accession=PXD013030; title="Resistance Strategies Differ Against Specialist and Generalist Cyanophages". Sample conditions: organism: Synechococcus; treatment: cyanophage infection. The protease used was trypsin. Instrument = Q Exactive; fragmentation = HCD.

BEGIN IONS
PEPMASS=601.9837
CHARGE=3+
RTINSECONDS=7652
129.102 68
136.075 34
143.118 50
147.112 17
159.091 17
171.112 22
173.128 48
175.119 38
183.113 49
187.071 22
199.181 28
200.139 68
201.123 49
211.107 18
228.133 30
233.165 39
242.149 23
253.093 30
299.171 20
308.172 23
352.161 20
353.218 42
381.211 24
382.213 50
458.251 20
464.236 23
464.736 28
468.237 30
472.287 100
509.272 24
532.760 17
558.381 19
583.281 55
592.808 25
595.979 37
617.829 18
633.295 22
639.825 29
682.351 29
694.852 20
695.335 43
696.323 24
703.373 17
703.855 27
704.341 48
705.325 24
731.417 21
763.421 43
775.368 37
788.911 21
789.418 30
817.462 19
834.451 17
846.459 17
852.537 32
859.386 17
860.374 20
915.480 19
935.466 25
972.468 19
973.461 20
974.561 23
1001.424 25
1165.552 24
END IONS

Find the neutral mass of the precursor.
1802.929 Da = 3 × (m/z − 1.00728).

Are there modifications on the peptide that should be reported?
No, none to report.

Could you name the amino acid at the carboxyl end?
The residue is arginine (R).

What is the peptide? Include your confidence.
{"QVGIQLTEGDGPHPLSR": "99%"}

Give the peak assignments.
472.287: y4; 200.139: a2; 583.281: y11^2; 382.213: y7^2; 695.335: y13-NH3^2; 763.421: y7; 175.119: y1; 595.979: prec-H2O^3; 228.133: b2; 468.237: y9^2; 789.418: y15^2 iso1; 639.825: y12^2; 703.855: y13^2; 935.466: y9; 1165.552: y11; 509.272: b5-NH3; 381.211: b4-NH3; 788.911: y15^2; 694.852: y13-H2O^2; 299.171: internal-GIQ; 211.107: b2-NH3; 532.760: y10^2

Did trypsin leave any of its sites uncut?
There are none.

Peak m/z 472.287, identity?
The signal at m/z 472.287 corresponds to y4, namely the last 4 residues (PLSR), charge 1+.